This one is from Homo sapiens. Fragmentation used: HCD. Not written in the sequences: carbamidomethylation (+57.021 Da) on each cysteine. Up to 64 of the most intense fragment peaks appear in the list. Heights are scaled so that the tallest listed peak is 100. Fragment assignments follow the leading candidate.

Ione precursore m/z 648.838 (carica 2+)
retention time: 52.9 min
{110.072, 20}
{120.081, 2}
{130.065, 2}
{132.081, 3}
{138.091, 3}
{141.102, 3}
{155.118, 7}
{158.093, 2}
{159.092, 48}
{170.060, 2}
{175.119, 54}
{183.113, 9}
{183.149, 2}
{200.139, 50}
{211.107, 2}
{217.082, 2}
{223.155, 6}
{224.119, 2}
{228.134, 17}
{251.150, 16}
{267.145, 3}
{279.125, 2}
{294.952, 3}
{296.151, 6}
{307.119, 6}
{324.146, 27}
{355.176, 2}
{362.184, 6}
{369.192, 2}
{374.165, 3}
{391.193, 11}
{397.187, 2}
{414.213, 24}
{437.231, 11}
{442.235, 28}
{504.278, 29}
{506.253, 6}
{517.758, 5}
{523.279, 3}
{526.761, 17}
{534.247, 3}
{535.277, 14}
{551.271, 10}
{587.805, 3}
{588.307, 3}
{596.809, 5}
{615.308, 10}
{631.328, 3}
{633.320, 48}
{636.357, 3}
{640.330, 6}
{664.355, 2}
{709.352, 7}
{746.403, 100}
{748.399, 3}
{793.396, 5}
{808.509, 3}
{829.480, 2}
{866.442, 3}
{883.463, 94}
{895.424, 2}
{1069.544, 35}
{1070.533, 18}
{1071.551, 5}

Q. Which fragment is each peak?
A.
immonium H 110.072
y_1-NH3 158.093
immonium W 159.092
y_1 175.119
a_2 200.139
b_2-NH3 211.107
int. TD 217.082
int. HL-CO 223.155
b_2 228.134
int. HL 251.150
int. WH-CO 296.151
int. WH 324.146
y_3-NH3 374.165
y_3 391.193
b_3-NH3 397.187
b_3 414.213
int. LWH 437.231
y_7(2+) 442.235
y_4 504.278
a_4 523.279
y_8-NH3(2+) 526.761
b_4-NH3 534.247
y_8(2+) 535.277
b_4 551.271
y_5-H2O 615.308
y_5 633.320
a_5 636.357
precursor-NH3(2+) 640.330
b_5 664.355
y_6 746.403
b_6 793.396
y_7-NH3 866.442
y_7 883.463
y_8 1069.544

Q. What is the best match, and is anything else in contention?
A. NLWHLEITDR (confidence 99%)

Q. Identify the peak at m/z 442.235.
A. Peak at m/z 442.235, assigned y_7(2+): the last 7 residues (HLEITDR), charge 2+.

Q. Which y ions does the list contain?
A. y1, y3, y4, y5, y6, y7 and y8.

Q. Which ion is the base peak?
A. It is y_6 at m/z 746.403: the last 6 residues (LEITDR), charge 1+.

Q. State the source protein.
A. Serine/threonine-protein phosphatase 2A 55 kDa regulatory subunit B alpha isoform (PPP2R2A, P63151), residues 201 to 210; the same sequence is also encoded elsewhere (other genes: 1).